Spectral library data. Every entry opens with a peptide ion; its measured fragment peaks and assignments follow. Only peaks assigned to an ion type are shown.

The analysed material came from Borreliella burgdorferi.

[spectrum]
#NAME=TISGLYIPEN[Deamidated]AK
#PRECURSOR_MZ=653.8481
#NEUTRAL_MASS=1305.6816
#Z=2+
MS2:
	x = 129.103 I = 269 id = y1-H2O+
	x = 130.087 I = 131 id = y1-NH3+
	x = 136.076 I = 340 id = Y immonium
	x = 147.113 I = 242 id = y1+
	x = 187.145 I = 1000 id = a2+
	x = 215.140 I = 228 id = b2+
	x = 218.150 I = 158 id = y2+
	x = 258.146 I = 119 id = int ISG
	x = 333.178 I = 146 id = y3+
	x = 341.183 I = 88 id = b4-H2O+
	x = 342.131 I = 122 id = int PEN[Deamidated]
	x = 413.168 I = 64 id = int PEN[Deamidated]A
	x = 421.210 I = 117 id = int SGLY
	x = 541.264 I = 89 id = y5-H2O+
	x = 559.274 I = 860 id = y5+
	x = 672.359 I = 136 id = y6+
	x = 835.424 I = 156 id = y7+
	x = 1092.561 I = 260 id = y10+
P(correct): 99%